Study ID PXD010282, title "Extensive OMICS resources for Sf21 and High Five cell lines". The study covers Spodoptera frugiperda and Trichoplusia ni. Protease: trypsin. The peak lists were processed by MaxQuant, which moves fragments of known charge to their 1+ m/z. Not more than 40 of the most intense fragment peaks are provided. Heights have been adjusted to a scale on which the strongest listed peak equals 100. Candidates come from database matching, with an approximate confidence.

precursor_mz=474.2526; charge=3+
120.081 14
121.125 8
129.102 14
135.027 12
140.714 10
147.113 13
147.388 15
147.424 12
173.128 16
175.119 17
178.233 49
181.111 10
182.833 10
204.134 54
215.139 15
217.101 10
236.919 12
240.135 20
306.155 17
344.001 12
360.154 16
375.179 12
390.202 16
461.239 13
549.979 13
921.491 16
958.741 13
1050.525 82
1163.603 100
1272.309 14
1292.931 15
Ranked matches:
- GSLLEFLRN(deam)GEGK (prob. 0.95)
Mods: deamidation on N9; Precursor mass error: +0.1 ppm; Bonds covered: 6 of 12; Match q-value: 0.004; Order not shown by the fragments: G1-L3, F6-N9, G10-E11
Peaks accounted for:
120.081 14 immonium F
121.125 8 unassigned
129.102 14 y1-H2O
135.027 12 unassigned
140.714 10 unassigned
147.113 13 y1
147.388 15 unassigned
147.424 12 unassigned
173.128 16 unassigned
175.119 17 unassigned
178.233 49 unassigned
181.111 10 unassigned
182.833 10 unassigned
204.134 54 y2
215.139 15 unassigned
217.101 10 unassigned
236.919 12 unassigned
240.135 20 b3-H2O
306.155 17 unassigned
344.001 12 unassigned
360.154 16 unassigned
375.179 12 unassigned
390.202 16 y4
461.239 13 y8^2
549.979 13 unassigned
921.491 16 y8
958.741 13 unassigned
1050.525 82 y9
1163.603 100 y10
1272.309 14 unassigned
1292.931 15 unassigned